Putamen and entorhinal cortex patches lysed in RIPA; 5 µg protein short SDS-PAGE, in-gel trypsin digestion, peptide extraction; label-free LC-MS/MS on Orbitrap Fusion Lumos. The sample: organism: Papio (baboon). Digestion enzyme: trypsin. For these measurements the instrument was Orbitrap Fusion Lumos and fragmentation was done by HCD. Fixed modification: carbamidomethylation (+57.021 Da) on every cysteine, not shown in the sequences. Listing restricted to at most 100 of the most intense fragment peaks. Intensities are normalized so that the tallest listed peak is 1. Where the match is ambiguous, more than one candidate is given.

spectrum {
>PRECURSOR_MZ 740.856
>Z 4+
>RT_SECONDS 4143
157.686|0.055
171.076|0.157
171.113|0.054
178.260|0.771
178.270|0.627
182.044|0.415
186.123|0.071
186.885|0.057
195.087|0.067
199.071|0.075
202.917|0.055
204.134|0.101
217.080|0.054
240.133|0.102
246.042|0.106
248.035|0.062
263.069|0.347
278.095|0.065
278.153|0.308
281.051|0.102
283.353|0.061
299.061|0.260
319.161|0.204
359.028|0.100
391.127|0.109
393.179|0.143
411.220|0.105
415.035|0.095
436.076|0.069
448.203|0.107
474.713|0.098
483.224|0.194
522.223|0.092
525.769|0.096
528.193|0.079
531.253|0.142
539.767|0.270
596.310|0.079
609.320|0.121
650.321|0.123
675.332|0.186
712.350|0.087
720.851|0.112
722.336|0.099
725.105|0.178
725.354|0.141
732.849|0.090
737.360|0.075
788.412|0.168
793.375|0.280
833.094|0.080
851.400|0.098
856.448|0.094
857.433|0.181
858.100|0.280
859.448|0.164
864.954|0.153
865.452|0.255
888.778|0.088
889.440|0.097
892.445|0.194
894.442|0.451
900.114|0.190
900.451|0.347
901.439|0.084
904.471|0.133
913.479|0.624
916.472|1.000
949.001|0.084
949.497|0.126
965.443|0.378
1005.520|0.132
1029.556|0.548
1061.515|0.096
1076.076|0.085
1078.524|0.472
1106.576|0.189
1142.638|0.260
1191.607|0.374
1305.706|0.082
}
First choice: DM[Oxidation]QGTEEEKAPPALFGHTLVASLEDMK [99%]
Modified residues: oxidation on M2
Elemental formula: C127H202N32O45S2
Monoisotopic mass: 2959.3943 Da
Explained intensity: 29%
Cleavages seen: 13 of 26
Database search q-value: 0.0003
Order not shown by the fragments: D1-M2, G4-K9, P12-H17, S22-L23, M26-K27
Peak assignments: 199.071 -> b2-64 | 263.069 -> b2 | 278.153 -> y2 | 391.127 -> b3 | 393.179 -> y3 | 522.223 -> y4 | 609.320 -> y17^3 | 722.336 -> y6 | 793.375 -> y7 | 856.448 -> y16-17^2 | 857.433 -> y24^3 | 864.954 -> y16^2 | 865.452 -> y16^2+i | 892.445 -> y8 | 900.114 -> y25^3 | 900.451 -> y25^3+i | 904.471 -> y17-18^2 | 913.479 -> y17^2 | 949.001 -> y18^2 | 949.497 -> y18^2+i | 1005.520 -> y9 | 1106.576 -> y10